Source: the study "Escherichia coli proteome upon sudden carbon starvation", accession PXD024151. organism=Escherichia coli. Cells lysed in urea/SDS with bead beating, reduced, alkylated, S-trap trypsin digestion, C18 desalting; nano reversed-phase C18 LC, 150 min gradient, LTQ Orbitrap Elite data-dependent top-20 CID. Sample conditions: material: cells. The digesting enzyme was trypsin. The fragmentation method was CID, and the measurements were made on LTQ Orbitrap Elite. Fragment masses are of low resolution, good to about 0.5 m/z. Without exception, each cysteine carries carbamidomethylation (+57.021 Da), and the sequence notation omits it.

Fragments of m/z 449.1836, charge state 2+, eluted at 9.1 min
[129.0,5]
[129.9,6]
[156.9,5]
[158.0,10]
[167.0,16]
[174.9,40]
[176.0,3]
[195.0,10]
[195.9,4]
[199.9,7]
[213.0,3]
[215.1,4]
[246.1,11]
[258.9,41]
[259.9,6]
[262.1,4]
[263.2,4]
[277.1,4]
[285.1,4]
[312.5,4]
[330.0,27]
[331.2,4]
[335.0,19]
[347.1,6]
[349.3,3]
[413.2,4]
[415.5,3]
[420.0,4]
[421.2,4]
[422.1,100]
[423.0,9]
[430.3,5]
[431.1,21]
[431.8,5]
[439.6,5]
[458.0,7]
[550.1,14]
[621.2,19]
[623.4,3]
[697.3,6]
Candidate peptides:
  EM(+15.99)AQSCR - 99%
Species: Escherichia coli
Precursor neutral mass: 896.353 Da
Peak annotations:
y1-NH3	158.0
y1	174.9
b2-H2O	258.9
b2	277.1
b3-H2O	330.0
y2	335.0
y3	422.1
y3 isotope	423.0
b4-H2O	458.0
y4	550.1
y5	621.2